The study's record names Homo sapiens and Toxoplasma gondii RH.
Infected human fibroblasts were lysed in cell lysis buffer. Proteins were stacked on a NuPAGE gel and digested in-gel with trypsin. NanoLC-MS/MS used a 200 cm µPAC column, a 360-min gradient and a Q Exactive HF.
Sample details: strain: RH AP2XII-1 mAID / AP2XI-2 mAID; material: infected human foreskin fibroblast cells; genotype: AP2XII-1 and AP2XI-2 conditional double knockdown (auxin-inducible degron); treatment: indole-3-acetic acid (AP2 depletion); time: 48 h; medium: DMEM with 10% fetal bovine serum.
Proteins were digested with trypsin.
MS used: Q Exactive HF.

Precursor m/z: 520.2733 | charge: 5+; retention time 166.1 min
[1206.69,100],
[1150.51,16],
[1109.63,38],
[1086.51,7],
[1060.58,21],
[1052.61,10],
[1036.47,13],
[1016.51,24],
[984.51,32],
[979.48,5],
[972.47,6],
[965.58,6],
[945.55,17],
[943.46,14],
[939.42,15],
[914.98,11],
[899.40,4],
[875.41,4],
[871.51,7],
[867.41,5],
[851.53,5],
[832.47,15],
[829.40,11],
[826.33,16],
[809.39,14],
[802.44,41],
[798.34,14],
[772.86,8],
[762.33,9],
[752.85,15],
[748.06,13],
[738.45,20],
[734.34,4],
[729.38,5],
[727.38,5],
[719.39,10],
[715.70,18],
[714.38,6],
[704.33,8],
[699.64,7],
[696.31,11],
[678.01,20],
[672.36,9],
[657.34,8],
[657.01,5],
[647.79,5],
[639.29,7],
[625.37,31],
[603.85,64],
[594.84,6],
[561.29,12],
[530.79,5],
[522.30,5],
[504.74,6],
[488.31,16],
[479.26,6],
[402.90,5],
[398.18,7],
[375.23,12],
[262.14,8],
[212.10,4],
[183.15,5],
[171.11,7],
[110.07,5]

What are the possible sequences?
LGAGGPLGM[+15.9949]SHPYHPGSNLLHLLDK
Confidence: 0.99
Next best: nothing close

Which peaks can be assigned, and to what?
262.14 y2 +DK; 375.23 y3 +L; 488.31 y4 +L; 625.37 y5 +H; 738.45 y6 +L; 851.53 y7 +L; 965.58 y8 +N; 1052.61 y9 +S; 1109.63 y10 +G; 1206.69 y11 +P; 603.85 y11^2; 402.90 y11^3; 802.44 y14^2 +PYH; 1016.51 y18^2; 678.01 y18^3; 715.70 y19^3 +L; 748.06 y20^3 +P; 171.11 b2 +LG; 594.84 y11-H2O^2; 979.48 y17-NH3^2; 984.51 y18-CH4SO^2; 212.10 internal GGP; 398.18 internal HPY; 479.26 internal HLLD; 639.29 internal PLGM[+15.9949]SH; 110.07 H immonium